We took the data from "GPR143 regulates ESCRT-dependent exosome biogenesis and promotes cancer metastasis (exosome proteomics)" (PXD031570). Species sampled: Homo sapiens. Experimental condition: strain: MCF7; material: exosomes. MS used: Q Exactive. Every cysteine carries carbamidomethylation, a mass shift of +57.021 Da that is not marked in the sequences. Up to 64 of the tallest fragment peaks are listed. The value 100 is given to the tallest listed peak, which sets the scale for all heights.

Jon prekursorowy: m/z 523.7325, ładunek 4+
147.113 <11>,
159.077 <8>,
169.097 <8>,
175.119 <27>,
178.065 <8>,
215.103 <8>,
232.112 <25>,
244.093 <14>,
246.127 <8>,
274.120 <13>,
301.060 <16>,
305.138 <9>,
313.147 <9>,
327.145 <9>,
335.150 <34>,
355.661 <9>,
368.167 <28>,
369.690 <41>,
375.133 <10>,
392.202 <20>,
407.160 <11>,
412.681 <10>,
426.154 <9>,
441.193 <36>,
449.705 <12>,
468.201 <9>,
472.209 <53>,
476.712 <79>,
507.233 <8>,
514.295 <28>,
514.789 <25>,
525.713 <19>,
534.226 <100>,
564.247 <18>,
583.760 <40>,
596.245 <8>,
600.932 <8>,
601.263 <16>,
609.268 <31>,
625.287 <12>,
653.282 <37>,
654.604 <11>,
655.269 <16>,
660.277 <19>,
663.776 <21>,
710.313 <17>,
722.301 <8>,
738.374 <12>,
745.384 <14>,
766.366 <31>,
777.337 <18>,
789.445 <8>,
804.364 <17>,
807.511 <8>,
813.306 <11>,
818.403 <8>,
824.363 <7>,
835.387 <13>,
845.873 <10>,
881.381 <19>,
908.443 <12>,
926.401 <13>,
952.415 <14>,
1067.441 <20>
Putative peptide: LCQHGGLCVDAGNTHHCR [99%]
PTMs: only the fixed ones | Molecular formula: C82H130N32O27S3 | Theoretical neutral mass: 2090.8945 Da | Explained intensity: 66% | Cleavages seen: 16 of 17 | From protein: Neurogenic locus notch homolog protein 1 (NOTCH1, P46531) | Observed mass: 2090.901 Da | Stretches of unproven order: none
Explained peaks:
ion	m/z
y1 +R	175.119
y2 +C	335.150
y3 +H	472.209
y4 +H	609.268
y4++	305.138
y5 +T	710.313
y5++	355.661
y6 +N	824.363
y6++	412.681
y7 +G	881.381
y7++	441.193
y8 +A	952.415
y8++	476.712
y9 +D	1067.441
y9++	534.226
y10++ +V	583.760
y11++ +C	663.776
y14++ +GGL	777.337
y15++ +H	845.873
y15+++	564.247
y17+++ +CQ	660.277
b2 +LC	274.120
b6	653.282
b6++	327.145
b7 +L	766.366
b8 +C	926.401
y8-NH3++	468.201
y9-NH3++	525.713
a2	246.127
a6	625.287
a7	738.374
internal VD	215.103
internal DAG	244.093
internal CVD	375.133
internal CQH	426.154